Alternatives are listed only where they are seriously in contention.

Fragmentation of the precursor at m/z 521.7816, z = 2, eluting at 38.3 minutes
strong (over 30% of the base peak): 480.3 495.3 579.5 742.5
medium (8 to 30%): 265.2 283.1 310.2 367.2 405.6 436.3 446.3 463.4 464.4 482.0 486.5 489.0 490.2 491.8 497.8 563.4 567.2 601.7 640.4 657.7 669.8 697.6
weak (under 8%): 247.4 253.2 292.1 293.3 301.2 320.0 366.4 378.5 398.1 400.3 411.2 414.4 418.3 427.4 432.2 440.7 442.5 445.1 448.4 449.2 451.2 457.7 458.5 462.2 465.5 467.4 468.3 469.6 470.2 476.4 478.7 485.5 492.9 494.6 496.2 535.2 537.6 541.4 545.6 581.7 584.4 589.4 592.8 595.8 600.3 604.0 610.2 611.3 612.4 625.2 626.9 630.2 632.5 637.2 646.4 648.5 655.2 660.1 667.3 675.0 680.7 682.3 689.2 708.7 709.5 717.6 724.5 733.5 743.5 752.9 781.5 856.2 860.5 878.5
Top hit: (+27.99)-SGKYVLGYK [moderate, 65%]; SGK(+27.99)YVLGYK [very low, 20%]; S(+27.99)GKYVLGYK [very low, 5%]
Localization is not certain.
Observed mass: 1041.549 Da
Fragment matches (first sequence): y6 = 742.5; y5 = 579.5; y4 = 480.3; b4-H2O = 446.3; y8^2+ or b4 = 464.4; y3 = 367.2; y2 = 310.2; b3-H2O = 283.1; b5 = 563.4; a4 or y7^2+ = 436.3; y4-NH3 = 463.4; b7 = 733.5; y2-NH3 = 293.3; y6 M+1 = 743.5; b3 = 301.2; b8-H2O = 878.5

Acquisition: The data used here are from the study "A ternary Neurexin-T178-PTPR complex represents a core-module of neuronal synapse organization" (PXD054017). The study covers Mus musculus and Rattus norvegicus. Sample details: material: brain membrane fraction; treatment: affinity purification with anti-GRM4; method: Orbitrap Elite, CID top10. Digest: trypsin. Fragmentation = CID. The fragment scans are low resolution (about ±0.5 m/z).